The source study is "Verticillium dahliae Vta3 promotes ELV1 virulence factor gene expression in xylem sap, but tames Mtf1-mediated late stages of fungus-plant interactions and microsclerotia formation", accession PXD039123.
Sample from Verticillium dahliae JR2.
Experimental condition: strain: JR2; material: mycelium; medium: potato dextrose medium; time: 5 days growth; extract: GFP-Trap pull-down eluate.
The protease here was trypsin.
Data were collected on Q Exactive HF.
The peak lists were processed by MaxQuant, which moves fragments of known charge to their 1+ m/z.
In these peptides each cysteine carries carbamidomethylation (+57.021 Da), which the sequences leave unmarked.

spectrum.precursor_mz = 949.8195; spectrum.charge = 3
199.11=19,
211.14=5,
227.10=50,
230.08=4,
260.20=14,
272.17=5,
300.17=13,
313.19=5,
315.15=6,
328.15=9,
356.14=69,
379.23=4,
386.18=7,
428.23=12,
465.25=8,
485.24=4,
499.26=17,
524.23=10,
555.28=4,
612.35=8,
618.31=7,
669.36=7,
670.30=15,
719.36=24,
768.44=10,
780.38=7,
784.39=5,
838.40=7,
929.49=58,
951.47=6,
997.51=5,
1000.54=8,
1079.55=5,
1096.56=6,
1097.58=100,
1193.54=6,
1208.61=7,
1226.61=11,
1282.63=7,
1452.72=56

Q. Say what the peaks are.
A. y(2) (260.20), y(5) (618.31), y(6) (719.36), y(8) (929.49), y(8)++ (465.25), y(9) (1000.54), y(10) (1097.58), y(11) (1226.61), y(13) (1452.72), b(2) (300.17), b(3) (428.23), b(4) (499.26), b(5) (612.35), b(6) (669.36), b(7) (768.44), b(9) (997.51), b(10) (1096.56), b(12) (1282.63), b(10)-NH3 (1079.55), b(11)-NH3 (1208.61), a(2) (272.17), PE-CO internal (199.11), LP internal (211.14), PE internal (227.10), DN internal (230.08), QAL internal (313.19), WQ internal (315.15), PEE internal (356.14), PAPI internal (379.23), WQA internal (386.18), PEEPA internal (524.23), PITNED internal (670.30)

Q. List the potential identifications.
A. IWQALGVDNVEGLPEEPAPITNEDIK (0.99)

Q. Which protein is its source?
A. Sulfite reductase [NADPH] subunit beta (BJF96_g9088, A0A2J8D6Q7), residues 937 to 962.

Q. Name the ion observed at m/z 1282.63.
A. The signal at m/z 1282.63 is annotated b(12): the first 12 residues (IWQALGVDNVEG), charge 1+.

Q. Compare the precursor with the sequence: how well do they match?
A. The theoretical m/z is 949.8185, which gives an error of +1.0 ppm.